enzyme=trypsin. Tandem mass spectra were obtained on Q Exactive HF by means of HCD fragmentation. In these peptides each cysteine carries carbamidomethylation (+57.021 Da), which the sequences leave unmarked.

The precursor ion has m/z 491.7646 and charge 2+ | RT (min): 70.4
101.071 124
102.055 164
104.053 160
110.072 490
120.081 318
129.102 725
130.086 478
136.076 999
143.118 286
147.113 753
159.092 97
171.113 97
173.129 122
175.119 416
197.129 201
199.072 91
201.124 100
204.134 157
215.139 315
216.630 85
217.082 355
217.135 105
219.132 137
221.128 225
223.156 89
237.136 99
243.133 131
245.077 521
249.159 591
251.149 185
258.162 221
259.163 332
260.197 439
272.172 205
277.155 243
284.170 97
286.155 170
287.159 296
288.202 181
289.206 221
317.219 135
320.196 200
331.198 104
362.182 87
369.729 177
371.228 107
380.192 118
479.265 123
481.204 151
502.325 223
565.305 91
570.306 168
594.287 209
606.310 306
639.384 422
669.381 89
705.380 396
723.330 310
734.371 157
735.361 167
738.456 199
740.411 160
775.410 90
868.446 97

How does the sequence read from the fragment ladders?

The neutral mass calculated from the precursor m/z 491.7646 and charge 2+ is 981.515 Da.

The y ions, taken from the C-terminus, build up from water plus a proton (19.018):
y1 147.113: +128.095 = K
y2 260.197: +113.084 = L/I
y4 502.325: +242.128 = a mass that would fit E + L/I, or K + N
y5 639.384: +137.059 = H
y6 738.456: +99.072 = V
Step from the final y ion to the whole peptide (MH+): 244.07 = a mass that would fit D + E

b series (read from the N-terminus; start 1.007, a proton):
b2 245.077: +244.070 = a mass that would fit D + E, or M(+15.99) + P
b4 481.204: +236.127 = a mass that would fit H + V
b5 594.287: +113.083 = L/I
b6 723.330: +129.043 = E
Step from the last b ion to MH+ less water: 241.18 = a mass that would fit K + L/I

Putting the steps together: [244.070 Da]VHLELK. This is not a full sequence. Read L as L or I.

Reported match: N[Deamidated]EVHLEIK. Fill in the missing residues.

- N[Deamidated]E: calculated 244.070, observed 244.070
The whole peptide comes to 981.513 Da, against 981.515 measured.

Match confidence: 98%
Labelled peaks: [(147.113, "y1"), (129.102, "y1-H2O"), (245.077, "b2"), (110.072, "H immonium"), (130.086, "y1-NH3"), (260.197, "y2"), (639.384, "y5"), (217.082, "a2"), (723.330, "b6"), (502.325, "y4"), (594.287, "b5"), (320.196, "y5++"), (738.456, "y6"), (369.729, "y6++"), (102.055, "E immonium"), (481.204, "b4"), (380.192, "internal HLE"), (371.228, "y3-H2O"), (362.182, "internal HLE-H2O")]